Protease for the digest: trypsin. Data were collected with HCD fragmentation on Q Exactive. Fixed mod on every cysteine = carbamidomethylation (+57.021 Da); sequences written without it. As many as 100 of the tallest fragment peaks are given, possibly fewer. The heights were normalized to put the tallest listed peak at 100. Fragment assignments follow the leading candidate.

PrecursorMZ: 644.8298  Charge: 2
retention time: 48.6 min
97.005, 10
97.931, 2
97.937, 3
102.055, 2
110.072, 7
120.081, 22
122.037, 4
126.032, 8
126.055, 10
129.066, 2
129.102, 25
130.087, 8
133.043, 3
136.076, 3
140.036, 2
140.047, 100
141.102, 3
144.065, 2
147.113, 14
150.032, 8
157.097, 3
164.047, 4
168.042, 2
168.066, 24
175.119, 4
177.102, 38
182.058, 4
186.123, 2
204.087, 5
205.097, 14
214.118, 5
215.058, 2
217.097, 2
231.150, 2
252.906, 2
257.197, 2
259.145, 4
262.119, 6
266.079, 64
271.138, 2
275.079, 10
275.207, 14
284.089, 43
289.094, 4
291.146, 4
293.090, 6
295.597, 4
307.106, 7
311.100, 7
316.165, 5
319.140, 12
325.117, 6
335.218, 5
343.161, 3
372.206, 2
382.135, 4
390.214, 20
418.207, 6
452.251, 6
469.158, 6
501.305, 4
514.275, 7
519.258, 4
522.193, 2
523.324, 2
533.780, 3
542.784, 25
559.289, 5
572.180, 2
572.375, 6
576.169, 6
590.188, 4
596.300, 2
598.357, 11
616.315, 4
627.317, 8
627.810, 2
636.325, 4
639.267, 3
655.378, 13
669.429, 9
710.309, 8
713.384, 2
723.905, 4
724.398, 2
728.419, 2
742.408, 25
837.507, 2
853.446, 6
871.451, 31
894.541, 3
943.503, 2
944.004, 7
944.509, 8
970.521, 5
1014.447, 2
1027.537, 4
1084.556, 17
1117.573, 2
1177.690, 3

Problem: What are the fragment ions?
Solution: 147.113 = y1 +K, 275.207 = y2 +K, 501.305 = y4 +PE, 598.357 = y5 +P, 655.378 = y6 +G, 742.408 = y7 +S, 871.451 = y8 +E, 970.521 = y9 +V, 1027.537 = y10 +G, 514.275 = y10 2+, 1084.556 = y11 +G, 542.784 = y11 2+, 616.315 = y12 2+ +F, 205.097 = b2 +GF, 262.119 = b3 +G, 319.140 = b4 +G, 418.207 = b5 +V, 1014.447 = b11, 129.102 = y1-H2O, 130.087 = y1-NH3, 257.197 = y2-H2O, 724.398 = y7-H2O, 853.446 = y8-H2O, 533.780 = y11-H2O 2+, 177.102 = a2, 291.146 = a4, 390.214 = a5, 636.325 = prec-NH3 2+, 214.118 = int. GGV, 343.161 = int. GGVE, 452.251 = int. PPEK, 102.055 = imm(E), 120.081 = imm(F)

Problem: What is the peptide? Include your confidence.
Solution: GFGGVESGPPEKK
Confidence: 0.99

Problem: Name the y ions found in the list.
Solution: y1, y2, y4, y5, y6, y7, y8, y9, y10, y11 and y12.

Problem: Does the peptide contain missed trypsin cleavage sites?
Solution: missed=1; after K12.